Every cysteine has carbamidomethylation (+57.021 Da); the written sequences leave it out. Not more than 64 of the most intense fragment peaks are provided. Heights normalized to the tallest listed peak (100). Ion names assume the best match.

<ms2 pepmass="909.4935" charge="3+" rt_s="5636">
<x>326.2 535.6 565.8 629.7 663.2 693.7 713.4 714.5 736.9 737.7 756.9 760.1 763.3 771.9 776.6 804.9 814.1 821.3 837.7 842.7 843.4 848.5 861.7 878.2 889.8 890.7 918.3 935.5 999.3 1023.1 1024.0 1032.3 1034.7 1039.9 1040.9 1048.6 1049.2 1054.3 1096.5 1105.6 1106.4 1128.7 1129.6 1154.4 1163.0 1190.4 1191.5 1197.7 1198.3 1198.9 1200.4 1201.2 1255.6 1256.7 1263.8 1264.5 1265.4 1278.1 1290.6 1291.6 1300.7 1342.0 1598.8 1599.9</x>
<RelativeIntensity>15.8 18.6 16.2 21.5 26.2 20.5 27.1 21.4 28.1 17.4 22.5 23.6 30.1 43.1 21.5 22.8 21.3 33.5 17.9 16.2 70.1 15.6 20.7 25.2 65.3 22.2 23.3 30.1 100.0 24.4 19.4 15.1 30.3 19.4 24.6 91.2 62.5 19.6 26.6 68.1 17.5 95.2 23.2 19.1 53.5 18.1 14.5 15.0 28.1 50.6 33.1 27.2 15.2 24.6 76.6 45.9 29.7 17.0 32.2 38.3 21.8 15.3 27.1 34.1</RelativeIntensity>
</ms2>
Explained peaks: y(6)+ 663.2 | y(7)+ 776.6 | y(11)+ 1128.7 | y(12)+ 1256.7 | y(14)++ 771.9 | y(15)++ 821.3 | y(18)++ 999.3 | y(19)++ 1048.6 | y(20)++ 1105.6 | y(21)++ 1163.0 | y(23)++ 1263.8 | b(14)+ 1598.8 | b(15)++ 848.5 | b(22)++ 1197.7 | b(24)++ 1290.6 | y(13)++ or y(19)-H2O+++ 693.7 | y(11)+ M+1 1129.6
Candidates:
#1 SIMADLVNEIVREQPAAILSSRGEK | confident, 99%
Modified residues: none; Molecular formula: C116H200N34O39S; Monoisotopic mass: 2725.4433 Da; Error: +5.6 ppm; Share of listed intensity explained: 38%; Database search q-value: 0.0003; Protein match: Trigger factor (tig, A0A8G2MRP0); Organism: Rhizobium leguminosarum

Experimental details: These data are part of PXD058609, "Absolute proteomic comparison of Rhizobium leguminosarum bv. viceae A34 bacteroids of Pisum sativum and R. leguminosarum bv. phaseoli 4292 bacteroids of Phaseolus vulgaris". Recorded for this sample: material: root nodule bacteroids. Digestion: trypsin. Instrument and fragmentation method: LTQ Orbitrap, CID. The fragment scans are low resolution (about ±0.5 m/z).